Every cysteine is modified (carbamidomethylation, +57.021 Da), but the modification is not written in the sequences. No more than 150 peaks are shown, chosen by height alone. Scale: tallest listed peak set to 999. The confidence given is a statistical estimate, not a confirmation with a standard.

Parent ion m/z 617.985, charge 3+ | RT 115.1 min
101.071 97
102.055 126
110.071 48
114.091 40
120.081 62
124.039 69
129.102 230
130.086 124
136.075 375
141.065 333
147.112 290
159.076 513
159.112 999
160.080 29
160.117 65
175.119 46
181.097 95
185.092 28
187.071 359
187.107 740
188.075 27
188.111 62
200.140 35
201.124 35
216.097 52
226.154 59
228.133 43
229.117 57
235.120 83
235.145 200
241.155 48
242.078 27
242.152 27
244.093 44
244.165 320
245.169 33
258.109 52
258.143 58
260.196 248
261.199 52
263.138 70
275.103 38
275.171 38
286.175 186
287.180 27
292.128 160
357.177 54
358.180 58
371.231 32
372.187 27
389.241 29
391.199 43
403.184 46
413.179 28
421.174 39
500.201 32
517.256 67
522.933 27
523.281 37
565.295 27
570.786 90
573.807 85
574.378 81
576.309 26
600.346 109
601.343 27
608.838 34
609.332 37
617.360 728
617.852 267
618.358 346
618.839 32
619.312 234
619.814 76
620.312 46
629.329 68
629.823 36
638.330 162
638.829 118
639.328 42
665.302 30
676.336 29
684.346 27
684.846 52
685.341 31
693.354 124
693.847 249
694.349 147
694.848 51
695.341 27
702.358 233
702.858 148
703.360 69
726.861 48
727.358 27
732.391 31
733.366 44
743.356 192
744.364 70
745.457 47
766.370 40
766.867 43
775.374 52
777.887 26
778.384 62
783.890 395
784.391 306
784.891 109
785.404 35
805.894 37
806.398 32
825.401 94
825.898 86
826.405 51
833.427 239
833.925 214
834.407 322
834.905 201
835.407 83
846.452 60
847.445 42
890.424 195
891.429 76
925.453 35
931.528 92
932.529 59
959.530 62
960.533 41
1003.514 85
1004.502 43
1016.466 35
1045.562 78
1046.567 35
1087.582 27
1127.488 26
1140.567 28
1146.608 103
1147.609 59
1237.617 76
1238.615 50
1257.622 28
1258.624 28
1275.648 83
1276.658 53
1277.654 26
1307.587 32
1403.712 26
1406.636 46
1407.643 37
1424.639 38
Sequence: SVVYQETNGETRVEIK
Confidence: 0.99
Mods: none; Chemical formula: C79H130N22O29; Theoretical neutral mass: 1850.9374 Da; Explained intensity: 56%; Source protein: Phosphoribosyl pyrophosphate synthase-associated protein 1 (PRPSAP1, Q14558)
Assignments:
m/z 147.112: y1 +K
m/z 260.196: y2 +I
m/z 389.241: y3 +E
m/z 745.457: y6 +TRV
m/z 1045.562: y9 +NGE
m/z 523.281: y9^2
m/z 1146.608: y10 +T
m/z 573.807: y10^2
m/z 1275.648: y11 +E
m/z 638.330: y11^2
m/z 1403.712: y12 +Q
m/z 702.358: y12^2
m/z 783.890: y13^2 +Y
m/z 522.933: y13^3
m/z 833.427: y14^2 +V
m/z 187.107: b2 +SV
m/z 286.175: b3 +V
m/z 129.102: y1-H2O
m/z 130.086: y1-NH3
m/z 371.231: y3-H2O
m/z 565.295: y10-NH3^2
m/z 1258.624: y11-NH3
m/z 629.329: y11-H2O^2
m/z 693.354: y12-H2O^2
m/z 693.847: y12-NH3^2
m/z 775.374: y13-NH3^2
m/z 159.112: a2
m/z 159.076: int(GE-CO)
m/z 187.071: int(GE)
m/z 201.124: int(VE-CO)
m/z 216.097: int(TN)
m/z 229.117: int(VE)
m/z 235.145: int(VY-CO)
m/z 258.109: int(QE)
m/z 263.138: int(VY)
m/z 292.128: int(YQ)
m/z 391.199: int(VYQ)
m/z 421.174: int(YQE)
m/z 101.071: imm Q
m/z 102.055: imm E
m/z 136.075: imm Y
m/z 160.080: int(GE-CO)+i
m/z 160.117: a2+i
m/z 188.075: int(GE)+i
m/z 188.111: b2+i
m/z 261.199: y2+i
m/z 287.180: b3+i
m/z 638.829: y11^2+i
m/z 639.328: y11^2+2i
m/z 694.349: y12-NH3^2+i
m/z 694.848: y12-NH3^2+2i
m/z 702.858: y12^2+i
m/z 703.360: y12^2+2i
m/z 784.391: y13^2+i
m/z 784.891: y13^2+2i
m/z 833.925: y14^2+i
m/z 1046.567: y9+i
m/z 1147.609: y10+i
m/z 1276.658: y11+i
m/z 1277.654: y11+2i

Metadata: Sample from Homo sapiens. Experimental condition: material: cell line; strain: TYKNUCP. Digestion protease: trypsin. The peptide ions were fragmented by HCD.